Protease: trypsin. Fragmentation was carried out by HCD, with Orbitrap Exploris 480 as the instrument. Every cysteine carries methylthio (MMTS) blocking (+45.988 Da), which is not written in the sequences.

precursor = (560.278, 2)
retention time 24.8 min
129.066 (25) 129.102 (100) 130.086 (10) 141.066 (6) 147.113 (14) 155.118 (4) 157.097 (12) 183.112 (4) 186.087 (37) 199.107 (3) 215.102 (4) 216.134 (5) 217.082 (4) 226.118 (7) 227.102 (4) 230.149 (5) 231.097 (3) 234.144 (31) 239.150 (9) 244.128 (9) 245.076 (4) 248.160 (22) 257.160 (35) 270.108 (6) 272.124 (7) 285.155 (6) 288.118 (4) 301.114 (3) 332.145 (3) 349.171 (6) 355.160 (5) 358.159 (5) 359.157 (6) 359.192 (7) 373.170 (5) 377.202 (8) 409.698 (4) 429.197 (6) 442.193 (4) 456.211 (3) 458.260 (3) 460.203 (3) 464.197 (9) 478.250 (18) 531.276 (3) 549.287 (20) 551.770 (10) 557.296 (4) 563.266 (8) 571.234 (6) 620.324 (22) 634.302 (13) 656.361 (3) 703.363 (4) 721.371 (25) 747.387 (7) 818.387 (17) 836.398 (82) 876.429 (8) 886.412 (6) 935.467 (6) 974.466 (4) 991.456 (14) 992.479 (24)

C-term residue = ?
That is lysine (K).

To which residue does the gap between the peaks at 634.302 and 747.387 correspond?
Delta = 113.085; match: leucine or isoleucine (L/I) (residue mass 113.084).

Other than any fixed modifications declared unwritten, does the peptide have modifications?
None.

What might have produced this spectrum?
* KDELAVDDSK 99%

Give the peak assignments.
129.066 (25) [unknown] 129.102 (100) [y1-H2O] 130.086 (10) [y1-NH3] 141.066 (6) [unknown] 147.113 (14) [y1] 155.118 (4) [unknown] 157.097 (12) [unknown] 183.112 (4) [unknown] 186.087 (37) [unknown] 199.107 (3) [unknown] 215.102 (4) [unknown] 216.134 (5) [a2] 217.082 (4) [unknown] 226.118 (7) [b2-H2O] 227.102 (4) [b2-NH3] 230.149 (5) [unknown] 231.097 (3) [unknown] 234.144 (31) [y2] 239.150 (9) [unknown] 244.128 (9) [b2] 245.076 (4) [unknown] 248.160 (22) [unknown] 257.160 (35) [unknown] 270.108 (6) [unknown] 272.124 (7) [unknown] 285.155 (6) [unknown] 288.118 (4) [unknown] 301.114 (3) [unknown] 332.145 (3) [y3-NH3] 349.171 (6) [y3] 355.160 (5) [b3-H2O] 358.159 (5) [int DEL] 359.157 (6) [unknown] 359.192 (7) [unknown] 373.170 (5) [b3] 377.202 (8) [unknown] 409.698 (4) [unknown] 429.197 (6) [int DELA] 442.193 (4) [unknown] 456.211 (3) [unknown] 458.260 (3) [unknown] 460.203 (3) [unknown] 464.197 (9) [y4] 478.250 (18) [unknown] 531.276 (3) [unknown] 549.287 (20) [unknown] 551.770 (10) [precursor-NH3^2] 557.296 (4) [b5] 563.266 (8) [y5] 571.234 (6) [unknown] 620.324 (22) [unknown] 634.302 (13) [y6] 656.361 (3) [b6] 703.363 (4) [unknown] 721.371 (25) [unknown] 747.387 (7) [y7] 818.387 (17) [unknown] 836.398 (82) [unknown] 876.429 (8) [y8] 886.412 (6) [b8] 935.467 (6) [unknown] 974.466 (4) [unknown] 991.456 (14) [y9] 992.479 (24) [unknown]

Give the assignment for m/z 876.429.
mz=876.429; ion=y8; description=the last 8 residues (ELAVDDSK), charge 1+

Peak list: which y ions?
y1, y2, y3, y4, y5, y6, y7, y8 and y9.